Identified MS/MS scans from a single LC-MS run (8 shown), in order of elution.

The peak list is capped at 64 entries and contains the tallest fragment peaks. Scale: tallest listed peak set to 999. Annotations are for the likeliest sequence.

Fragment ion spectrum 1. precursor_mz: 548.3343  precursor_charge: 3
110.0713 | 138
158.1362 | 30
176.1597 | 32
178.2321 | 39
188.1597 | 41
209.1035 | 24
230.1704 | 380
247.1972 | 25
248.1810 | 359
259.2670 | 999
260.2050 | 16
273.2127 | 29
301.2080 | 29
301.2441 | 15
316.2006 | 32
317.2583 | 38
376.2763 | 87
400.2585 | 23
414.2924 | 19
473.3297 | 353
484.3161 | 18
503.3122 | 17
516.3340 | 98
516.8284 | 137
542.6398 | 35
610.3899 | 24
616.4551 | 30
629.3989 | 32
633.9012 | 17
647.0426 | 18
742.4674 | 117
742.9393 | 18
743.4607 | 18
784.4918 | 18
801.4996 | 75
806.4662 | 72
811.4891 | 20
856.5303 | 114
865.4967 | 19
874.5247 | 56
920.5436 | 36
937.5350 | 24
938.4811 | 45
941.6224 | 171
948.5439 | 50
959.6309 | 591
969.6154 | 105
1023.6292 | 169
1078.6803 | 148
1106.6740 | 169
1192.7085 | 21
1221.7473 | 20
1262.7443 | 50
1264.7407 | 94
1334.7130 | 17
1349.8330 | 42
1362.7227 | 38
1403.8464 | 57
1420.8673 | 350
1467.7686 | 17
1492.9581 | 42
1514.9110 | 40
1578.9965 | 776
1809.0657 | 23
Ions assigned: 376.2763 (y1), 473.3297 (y2), 610.3899 (y3), 633.9012 (y7²⁺), 856.5303 (b4-CH4SO), 969.6154 (b5-CH4SO), 1106.6740 (b6-CH4SO), 110.0713 (imm H), 230.1704 (intact tag)
Top hit: [+229.1629]-M[+15.9949]K[+229.1629]EGIHPK[+229.1629], good
Mods: a TMT 6/10/11-plex tag on the N-terminus, oxidation on M1, a TMT 6/10/11-plex tag on K2 and a TMT 6/10/11-plex tag on K8; Elemental formula: C65[13C]12H130N15[15N]3O18S; Share of listed intensity explained: 21%; Cleavages seen: 4 of 7; Protein: Large ribosomal subunit protein bL31B (rpmE2, O34967); Position in protein: 1-8; Protein's organism: Bacillus subtilis

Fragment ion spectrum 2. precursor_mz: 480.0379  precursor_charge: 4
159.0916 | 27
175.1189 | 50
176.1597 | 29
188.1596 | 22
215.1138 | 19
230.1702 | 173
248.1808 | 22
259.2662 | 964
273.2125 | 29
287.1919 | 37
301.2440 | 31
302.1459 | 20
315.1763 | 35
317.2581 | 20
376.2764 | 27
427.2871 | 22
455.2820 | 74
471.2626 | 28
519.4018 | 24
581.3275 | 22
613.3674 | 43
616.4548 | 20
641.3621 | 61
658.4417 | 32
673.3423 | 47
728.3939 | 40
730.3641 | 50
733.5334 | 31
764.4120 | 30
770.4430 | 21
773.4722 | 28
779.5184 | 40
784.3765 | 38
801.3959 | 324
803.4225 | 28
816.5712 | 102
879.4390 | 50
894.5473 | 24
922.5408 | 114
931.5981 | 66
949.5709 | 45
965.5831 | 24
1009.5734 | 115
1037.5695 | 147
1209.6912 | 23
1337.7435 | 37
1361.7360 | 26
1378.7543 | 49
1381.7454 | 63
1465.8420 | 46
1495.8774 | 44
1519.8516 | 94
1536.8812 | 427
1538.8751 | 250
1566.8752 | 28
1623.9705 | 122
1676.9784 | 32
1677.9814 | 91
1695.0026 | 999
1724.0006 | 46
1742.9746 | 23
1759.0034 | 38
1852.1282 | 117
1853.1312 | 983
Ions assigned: 376.2764 (y1), 733.5334 (y2), 287.1919 (b1), 922.5408 (b4), 1037.5695 (b5), 816.5712 (y3-CH4SO), 931.5981 (y4-CH4SO), 1209.6912 (y6-CH4SO), 616.4548 (a2), 779.5184 (a3), 894.5473 (a4), 1009.5734 (a5), 230.1702 (intact tag)
Top hit: [+229.1629]-GK[+229.1629]YDDM[+15.9949]K[+229.1629]K[+229.1629], good
Mods: a TMT 6/10/11-plex tag on the N-terminus, a TMT 6/10/11-plex tag on K2, oxidation on M6, a TMT 6/10/11-plex tag on K7 and a TMT 6/10/11-plex tag on K8; Elemental formula: C74[13C]16H149N15[15N]4O23S; Share of listed intensity explained: 14%; Cleavages seen: 5 of 7; Protein: Foldase protein PrsA (prsA, P24327); Position in protein: 227-234; Protein's organism: Bacillus subtilis
Likely also present: [+229.1629]-GPAWSGR (2+, m/z 480.27): 175.1189 (y1), 455.2820 (b3), 641.3621 (b4), 673.3423 (y6), 728.3939 (b5)

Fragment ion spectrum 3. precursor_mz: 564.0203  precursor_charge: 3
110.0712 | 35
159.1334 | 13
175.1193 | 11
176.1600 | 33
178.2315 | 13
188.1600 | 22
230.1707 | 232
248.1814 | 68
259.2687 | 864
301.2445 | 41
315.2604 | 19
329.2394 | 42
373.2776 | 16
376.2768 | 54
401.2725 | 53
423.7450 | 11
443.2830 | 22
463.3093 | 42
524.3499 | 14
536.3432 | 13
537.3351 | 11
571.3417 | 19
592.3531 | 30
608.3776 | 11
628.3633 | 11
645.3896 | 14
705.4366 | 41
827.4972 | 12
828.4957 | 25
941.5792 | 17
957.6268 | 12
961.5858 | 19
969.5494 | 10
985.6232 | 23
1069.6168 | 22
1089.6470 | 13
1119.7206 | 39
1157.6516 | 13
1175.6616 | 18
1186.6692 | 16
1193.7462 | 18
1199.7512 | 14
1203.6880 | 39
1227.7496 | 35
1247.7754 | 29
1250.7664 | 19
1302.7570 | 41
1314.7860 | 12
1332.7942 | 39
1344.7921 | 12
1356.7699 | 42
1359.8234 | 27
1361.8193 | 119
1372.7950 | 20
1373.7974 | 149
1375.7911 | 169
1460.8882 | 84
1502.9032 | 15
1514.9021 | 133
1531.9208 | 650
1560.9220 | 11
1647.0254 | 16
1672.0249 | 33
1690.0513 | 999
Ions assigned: 376.2768 (y1), 463.3093 (y2), 592.3531 (y3), 705.4366 (y4), 1119.7206 (y6), 1247.7754 (y7), 1361.8193 (y8), 329.2394 (b1), 443.2830 (b2), 571.3417 (b3), 628.3633 (b4), 985.6232 (b5), 1227.7496 (b7), 1314.7860 (b8), 1344.7921 (y8-NH3), 301.2445 (a1), 957.6268 (a5), 1199.7512 (a7), 1690.0513 (precursor), 230.1707 (intact tag)
Top hit: [+229.1629]-VNQGK[+229.1629]LESK[+229.1629], good
Mods: a TMT 6/10/11-plex tag on the N-terminus, a TMT 6/10/11-plex tag on K5 and a TMT 6/10/11-plex tag on K9; Elemental formula: C66[13C]12H135N16[15N]3O21; Share of listed intensity explained: 39%; Cleavages seen: 8 of 8; Protein: Bifunctional malic/malolactic enzyme (ytsJ, O34962); Position in protein: 13-21; Protein's organism: Bacillus subtilis

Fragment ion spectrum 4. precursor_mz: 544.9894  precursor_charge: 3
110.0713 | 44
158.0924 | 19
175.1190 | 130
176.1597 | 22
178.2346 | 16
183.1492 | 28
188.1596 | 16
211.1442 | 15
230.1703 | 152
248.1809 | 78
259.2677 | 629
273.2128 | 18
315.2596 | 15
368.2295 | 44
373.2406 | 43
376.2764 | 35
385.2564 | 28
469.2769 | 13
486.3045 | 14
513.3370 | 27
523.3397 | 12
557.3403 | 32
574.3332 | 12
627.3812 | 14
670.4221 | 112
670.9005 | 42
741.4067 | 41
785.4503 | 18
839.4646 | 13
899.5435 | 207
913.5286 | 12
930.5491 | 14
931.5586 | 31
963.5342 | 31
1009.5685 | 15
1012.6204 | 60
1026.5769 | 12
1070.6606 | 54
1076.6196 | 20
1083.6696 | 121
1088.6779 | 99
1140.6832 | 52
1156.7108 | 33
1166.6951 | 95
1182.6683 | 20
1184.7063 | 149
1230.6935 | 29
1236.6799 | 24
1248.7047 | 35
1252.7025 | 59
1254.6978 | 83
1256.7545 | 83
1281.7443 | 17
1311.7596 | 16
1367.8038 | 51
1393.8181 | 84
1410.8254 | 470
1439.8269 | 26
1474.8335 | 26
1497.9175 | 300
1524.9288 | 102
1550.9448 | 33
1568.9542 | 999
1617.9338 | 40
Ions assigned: 175.1190 (y1), 385.2564 (y3), 486.3045 (y4), 557.3403 (y5), 670.4221 (y6), 785.4503 (y7), 1256.7545 (y9), 963.5342 (b4), 1076.6196 (b5), 574.3332 (b6²⁺), 1248.7047 (b7), 158.0924 (y1-NH3), 368.2295 (y3-NH3), 469.2769 (y4-NH3), 1012.6204 (b5-CH4SO), 1184.7063 (b7-CH4SO), 1230.6935 (b7-H2O), 230.1703 (intact tag)
Top hit: [+229.1629]-M[+15.9949]NK[+229.1629]DIATPIR, good
Mods: a TMT 6/10/11-plex tag on the N-terminus, oxidation on M1 and a TMT 6/10/11-plex tag on K3; Elemental formula: C65[13C]8H127N17[15N]2O20S; Share of listed intensity explained: 19%; Cleavages seen: 7 of 9; Protein: Ribosomal RNA small subunit methyltransferase A (rsmA, P37468); Position in protein: 1-10; Protein's organism: Bacillus subtilis

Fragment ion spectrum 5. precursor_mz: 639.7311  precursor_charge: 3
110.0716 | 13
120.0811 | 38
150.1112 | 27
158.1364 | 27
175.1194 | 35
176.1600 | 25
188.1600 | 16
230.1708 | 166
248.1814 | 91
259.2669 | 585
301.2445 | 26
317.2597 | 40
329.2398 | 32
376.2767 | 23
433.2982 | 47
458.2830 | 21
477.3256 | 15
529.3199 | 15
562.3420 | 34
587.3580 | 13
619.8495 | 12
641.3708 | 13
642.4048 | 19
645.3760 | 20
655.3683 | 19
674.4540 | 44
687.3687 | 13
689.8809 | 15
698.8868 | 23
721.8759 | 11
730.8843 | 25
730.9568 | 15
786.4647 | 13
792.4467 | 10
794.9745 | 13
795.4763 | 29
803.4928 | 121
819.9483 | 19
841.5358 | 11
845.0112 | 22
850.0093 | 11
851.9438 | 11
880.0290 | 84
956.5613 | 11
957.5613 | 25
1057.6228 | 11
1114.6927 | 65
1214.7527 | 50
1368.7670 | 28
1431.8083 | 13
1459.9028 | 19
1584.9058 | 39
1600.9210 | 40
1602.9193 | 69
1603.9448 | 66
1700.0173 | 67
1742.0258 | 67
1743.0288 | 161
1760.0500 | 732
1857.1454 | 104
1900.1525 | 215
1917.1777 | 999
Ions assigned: 175.1194 (y1), 674.4540 (y4), 803.4928 (y5), 1459.9028 (y9), 794.9745 (y10²⁺), 329.2398 (b1), 458.2830 (b2), 529.3199 (b3), 642.4048 (b4), 1114.6927 (b6), 786.4647 (y5-NH3), 301.2445 (a1), 1917.1777 (precursor), 230.1708 (intact tag)
Top hit: [+229.1629]-VEALK[+229.1629]DEAAK[+229.1629]R, good
Mods: a TMT 6/10/11-plex tag on the N-terminus, a TMT 6/10/11-plex tag on K5 and a TMT 6/10/11-plex tag on K10; Elemental formula: C76[13C]12H152N19[15N]3O24; Share of listed intensity explained: 34%; Cleavages seen: 7 of 10; Protein: Aerobic glycerol-3-phosphate dehydrogenase (glpD, P18158); Position in protein: 463-473; Protein's organism: Bacillus subtilis

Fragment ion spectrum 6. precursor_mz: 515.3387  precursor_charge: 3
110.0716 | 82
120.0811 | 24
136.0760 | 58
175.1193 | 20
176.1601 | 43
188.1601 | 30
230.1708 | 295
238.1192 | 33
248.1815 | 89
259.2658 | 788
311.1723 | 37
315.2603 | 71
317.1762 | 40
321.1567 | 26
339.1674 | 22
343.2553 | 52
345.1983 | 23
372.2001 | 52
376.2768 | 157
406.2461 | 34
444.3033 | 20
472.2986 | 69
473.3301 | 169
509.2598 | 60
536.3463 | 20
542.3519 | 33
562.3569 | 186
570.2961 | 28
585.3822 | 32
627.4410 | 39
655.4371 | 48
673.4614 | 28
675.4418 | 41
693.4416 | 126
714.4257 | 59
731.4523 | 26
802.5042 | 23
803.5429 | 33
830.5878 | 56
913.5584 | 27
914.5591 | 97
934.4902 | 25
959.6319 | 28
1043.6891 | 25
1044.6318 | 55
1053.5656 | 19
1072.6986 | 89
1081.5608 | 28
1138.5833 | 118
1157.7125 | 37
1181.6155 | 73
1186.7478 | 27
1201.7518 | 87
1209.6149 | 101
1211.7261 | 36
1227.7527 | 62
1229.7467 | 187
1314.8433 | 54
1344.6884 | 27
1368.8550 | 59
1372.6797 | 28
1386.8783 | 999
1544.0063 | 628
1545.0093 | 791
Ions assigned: 376.2768 (y1), 473.3301 (y2), 830.5878 (y3), 959.6319 (y4), 1201.7518 (y6), 343.2553 (b1), 472.2986 (b2), 585.3822 (b3), 714.4257 (b4), 536.3463 (b5²⁺), 315.2603 (a1), 444.3033 (a2), 1544.0063 (precursor), 230.1708 (intact tag), 1545.0093 (precursor 13C)
Top hit: [+229.1629]-IEIEK[+229.1629]PK[+229.1629], good
Mods: a TMT 6/10/11-plex tag on the N-terminus, a TMT 6/10/11-plex tag on K5 and a TMT 6/10/11-plex tag on K7; Elemental formula: C63[13C]12H129N12[15N]3O18; Share of listed intensity explained: 37%; Cleavages seen: 6 of 6; Protein: DNA-directed RNA polymerase subunit alpha (rpoA, P20429); Position in protein: 2-8; Protein's organism: Bacillus subtilis

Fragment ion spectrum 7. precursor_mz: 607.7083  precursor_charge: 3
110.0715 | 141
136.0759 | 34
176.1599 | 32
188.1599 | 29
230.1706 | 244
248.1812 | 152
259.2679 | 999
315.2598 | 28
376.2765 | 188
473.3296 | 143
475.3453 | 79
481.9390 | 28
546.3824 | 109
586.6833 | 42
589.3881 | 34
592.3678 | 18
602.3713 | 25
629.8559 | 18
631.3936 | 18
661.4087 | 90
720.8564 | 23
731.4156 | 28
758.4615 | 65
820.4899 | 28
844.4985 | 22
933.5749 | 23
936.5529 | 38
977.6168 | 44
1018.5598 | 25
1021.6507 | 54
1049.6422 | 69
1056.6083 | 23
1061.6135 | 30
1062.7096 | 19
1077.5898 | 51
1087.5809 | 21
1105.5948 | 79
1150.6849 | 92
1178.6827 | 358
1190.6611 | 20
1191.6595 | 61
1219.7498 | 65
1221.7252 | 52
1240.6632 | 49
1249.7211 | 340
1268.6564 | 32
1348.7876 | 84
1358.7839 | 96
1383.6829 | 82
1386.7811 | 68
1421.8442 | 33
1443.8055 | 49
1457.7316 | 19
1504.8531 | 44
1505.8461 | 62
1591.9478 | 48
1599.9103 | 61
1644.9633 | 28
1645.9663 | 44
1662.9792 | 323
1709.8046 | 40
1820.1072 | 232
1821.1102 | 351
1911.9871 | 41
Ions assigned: 376.2765 (y1), 473.3296 (y2), 602.3713 (y3), 731.4156 (y4), 844.4985 (y5), 1421.8442 (y8), 977.6168 (b5), 1219.7498 (b7), 1348.7876 (b8), 1821.1102 (precursor), 136.0759 (imm Y), 230.1706 (intact tag)
Top hit: [+229.1629]-GLGYK[+229.1629]LEEPK[+229.1629], good
Mods: a TMT 6/10/11-plex tag on the N-terminus, a TMT 6/10/11-plex tag on K5 and a TMT 6/10/11-plex tag on K10; Elemental formula: C76[13C]12H144N15[15N]3O22; Share of listed intensity explained: 21%; Cleavages seen: 6 of 9; Protein: Alkaline phosphatase synthesis transcriptional regulatory protein PhoP (phoP, P13792); Position in protein: 228-237; Protein's organism: Bacillus subtilis

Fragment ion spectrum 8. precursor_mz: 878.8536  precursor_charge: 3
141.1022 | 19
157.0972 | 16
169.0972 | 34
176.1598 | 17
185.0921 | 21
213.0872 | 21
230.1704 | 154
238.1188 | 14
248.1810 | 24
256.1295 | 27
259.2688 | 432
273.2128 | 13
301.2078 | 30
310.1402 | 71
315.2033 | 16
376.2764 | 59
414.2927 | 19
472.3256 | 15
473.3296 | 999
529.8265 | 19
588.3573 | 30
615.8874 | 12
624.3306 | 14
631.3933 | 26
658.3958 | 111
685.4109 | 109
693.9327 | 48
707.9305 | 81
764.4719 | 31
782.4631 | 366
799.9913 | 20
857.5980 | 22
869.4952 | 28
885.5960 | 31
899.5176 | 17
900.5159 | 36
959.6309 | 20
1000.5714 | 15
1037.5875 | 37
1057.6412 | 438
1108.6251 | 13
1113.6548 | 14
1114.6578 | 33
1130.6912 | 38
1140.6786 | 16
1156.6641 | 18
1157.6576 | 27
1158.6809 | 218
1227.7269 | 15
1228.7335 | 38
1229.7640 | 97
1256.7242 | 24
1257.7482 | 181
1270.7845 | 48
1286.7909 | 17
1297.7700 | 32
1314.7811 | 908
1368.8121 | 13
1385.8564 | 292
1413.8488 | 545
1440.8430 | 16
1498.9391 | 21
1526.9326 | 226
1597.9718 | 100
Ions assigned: 376.2764 (y1), 473.3296 (y2), 588.3573 (y3), 685.4109 (y4), 782.4631 (y5), 869.4952 (y6), 1037.5875 (y8), 1108.6251 (y9), 301.2078 (b1), 414.2927 (b2), 885.5960 (b4), 1057.6412 (b6), 1158.6809 (b7), 1257.7482 (b8), 1314.7811 (b9), 1413.8488 (b10), 1526.9326 (b11), 1597.9718 (b12), 1140.6786 (b7-H2O), 273.2128 (a1), 857.5980 (a4), 1130.6912 (a7), 1229.7640 (a8), 1286.7909 (a9), 1385.8564 (a10), 1498.9391 (a11), 141.1022 (int(AP-CO)), 157.0972 (int(VG)), 169.0972 (int(AP)), 185.0921 (int(SP)), 213.0872 (int(PD)), 238.1188 (int(PAS-H2O)), 256.1295 (int(PAS)), 310.1402 (int(PPD)), 230.1704 (intact tag)
Top hit: [+229.1629]-ALNK[+229.1629]GDTVGVIAPASPPDPK[+229.1629], firm
Mods: a TMT 6/10/11-plex tag on the N-terminus, a TMT 6/10/11-plex tag on K4 and a TMT 6/10/11-plex tag on K20; Elemental formula: C110[13C]12H203N26[15N]3O34; Share of listed intensity explained: 81%; Cleavages seen: 16 of 19; Protein: Probable murein peptide carboxypeptidase (ykfA, O34851); Position in protein: 13-32; Protein's organism: Bacillus subtilis

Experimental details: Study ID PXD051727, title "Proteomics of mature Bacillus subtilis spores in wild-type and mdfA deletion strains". Sample origin: Bacillus subtilis PY79. Digestion enzyme: trypsin. For these measurements the instrument was Orbitrap Fusion.